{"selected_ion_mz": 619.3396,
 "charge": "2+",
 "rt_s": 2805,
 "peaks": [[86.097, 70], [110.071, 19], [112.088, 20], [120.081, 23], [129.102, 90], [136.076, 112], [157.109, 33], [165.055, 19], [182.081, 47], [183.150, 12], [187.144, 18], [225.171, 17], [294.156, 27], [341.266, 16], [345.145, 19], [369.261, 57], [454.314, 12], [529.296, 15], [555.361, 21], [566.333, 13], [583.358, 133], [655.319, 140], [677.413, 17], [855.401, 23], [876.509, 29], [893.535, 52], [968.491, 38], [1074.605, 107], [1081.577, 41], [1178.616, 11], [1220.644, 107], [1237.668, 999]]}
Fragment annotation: y1 at 182.081, y2 at 345.145, y5 at 655.319, y7 at 855.401, y8 at 968.491, y9 at 1081.577, b4 at 454.314, b5 at 583.358, b8 at 893.535, b5-NH3 at 566.333, b8-NH3 at 876.509, a5 at 555.361, precursor at 1237.668, imm. L/I at 86.097, imm. R-NH3 at 112.088, imm. Y at 136.076
ID: RIIAEPGRYY
Assignment confidence: 99%
PTMs: none | Formula: C57H88N16O15 | Monoisotopic mass: 1236.6615 Da | Intensity explained: 75% | Bonds covered: 7 of 9 | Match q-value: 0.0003 | Protein: Ornithine decarboxylase (ODC1, P11926) | Taxon: Homo sapiens

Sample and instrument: This one is from Homo sapiens. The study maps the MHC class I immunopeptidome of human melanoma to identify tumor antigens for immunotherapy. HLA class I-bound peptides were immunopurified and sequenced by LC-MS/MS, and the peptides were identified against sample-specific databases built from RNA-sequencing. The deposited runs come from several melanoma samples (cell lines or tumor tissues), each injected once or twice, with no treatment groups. Sample details: extract: MHC class I immunoprecipitated peptides. No protease was used to prepare these peptides. Recorded on orbitrap.